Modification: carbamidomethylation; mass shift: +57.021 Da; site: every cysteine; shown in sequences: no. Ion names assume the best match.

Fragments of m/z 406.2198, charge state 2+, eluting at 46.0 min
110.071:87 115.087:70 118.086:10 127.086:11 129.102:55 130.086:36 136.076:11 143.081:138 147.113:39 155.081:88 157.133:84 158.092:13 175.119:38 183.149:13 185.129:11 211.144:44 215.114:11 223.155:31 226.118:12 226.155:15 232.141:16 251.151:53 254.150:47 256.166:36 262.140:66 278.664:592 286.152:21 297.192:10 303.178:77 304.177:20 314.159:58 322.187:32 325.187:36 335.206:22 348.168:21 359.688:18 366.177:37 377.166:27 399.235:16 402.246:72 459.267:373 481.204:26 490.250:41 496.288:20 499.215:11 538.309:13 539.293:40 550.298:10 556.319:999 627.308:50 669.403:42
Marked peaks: 110.071 [imm. H], 129.102 [y1-H2O], 130.086 [y1-NH3], 147.113 [y1], 157.133 [a2], 185.129 [b2], 262.140 [y2], 304.177 [b3-H2O], 314.159 [y5 2+], 322.187 [b3], 377.166 [y3], 490.250 [y4], 550.298 [b5], 627.308 [y5]
Peptide candidates:
  AIHLDDK, probability 80%
Precursor neutral mass: 810.425 Da

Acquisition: Digestion of the proteins employed trypsin. Instrument: Orbitrap Exploris 480 (fragmentation by HCD).